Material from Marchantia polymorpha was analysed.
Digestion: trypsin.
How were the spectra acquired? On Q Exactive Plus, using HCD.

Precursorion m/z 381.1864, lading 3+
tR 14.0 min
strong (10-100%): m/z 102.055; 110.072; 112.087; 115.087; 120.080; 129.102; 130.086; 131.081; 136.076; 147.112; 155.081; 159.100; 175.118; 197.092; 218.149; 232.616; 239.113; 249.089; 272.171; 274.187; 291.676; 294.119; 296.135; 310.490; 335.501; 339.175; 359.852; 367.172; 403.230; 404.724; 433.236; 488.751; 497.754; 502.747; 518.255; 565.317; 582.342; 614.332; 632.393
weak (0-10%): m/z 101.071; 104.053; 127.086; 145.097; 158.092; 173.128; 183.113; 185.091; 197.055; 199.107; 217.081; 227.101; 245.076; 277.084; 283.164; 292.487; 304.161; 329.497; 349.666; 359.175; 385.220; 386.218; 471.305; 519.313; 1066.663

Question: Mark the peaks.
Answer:
175.118: y1
272.171: y2
582.342: y5
291.676: y5^2+
404.724: y7^2+
433.236: y8^2+
497.754: y9^2+
277.084: b2
158.092: y1-NH3
565.317: y5-NH3
283.164: y5-NH3^2+
488.751: y9-H2O^2+
249.089: a2
359.852: p-CH4SO^3+
102.055: E immonium
104.053: M immonium
112.087: R-NH3 immonium

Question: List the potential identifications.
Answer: M[+15.9949]EGPEPGRPR (prob. 0.99)

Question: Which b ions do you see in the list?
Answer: b2.